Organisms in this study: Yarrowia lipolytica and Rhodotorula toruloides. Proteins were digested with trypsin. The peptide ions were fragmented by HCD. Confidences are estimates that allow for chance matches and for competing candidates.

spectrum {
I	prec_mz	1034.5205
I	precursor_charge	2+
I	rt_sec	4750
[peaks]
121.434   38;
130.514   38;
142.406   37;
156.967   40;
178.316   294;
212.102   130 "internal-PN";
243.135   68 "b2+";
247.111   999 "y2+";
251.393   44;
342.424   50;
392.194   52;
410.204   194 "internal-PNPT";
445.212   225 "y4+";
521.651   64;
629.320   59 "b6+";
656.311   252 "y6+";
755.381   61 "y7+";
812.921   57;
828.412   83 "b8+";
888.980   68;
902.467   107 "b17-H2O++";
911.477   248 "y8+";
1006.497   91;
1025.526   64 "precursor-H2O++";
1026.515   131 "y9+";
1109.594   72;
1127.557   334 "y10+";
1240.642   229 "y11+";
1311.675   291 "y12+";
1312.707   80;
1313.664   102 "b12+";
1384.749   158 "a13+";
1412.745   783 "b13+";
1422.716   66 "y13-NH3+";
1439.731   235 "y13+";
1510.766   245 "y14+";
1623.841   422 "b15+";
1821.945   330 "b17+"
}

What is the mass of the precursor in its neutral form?
In daltons, 2067.026, from (m/z − 1.00728) × 2.

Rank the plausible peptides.
LEDSLAQALTDRVPNPTPM (0.99)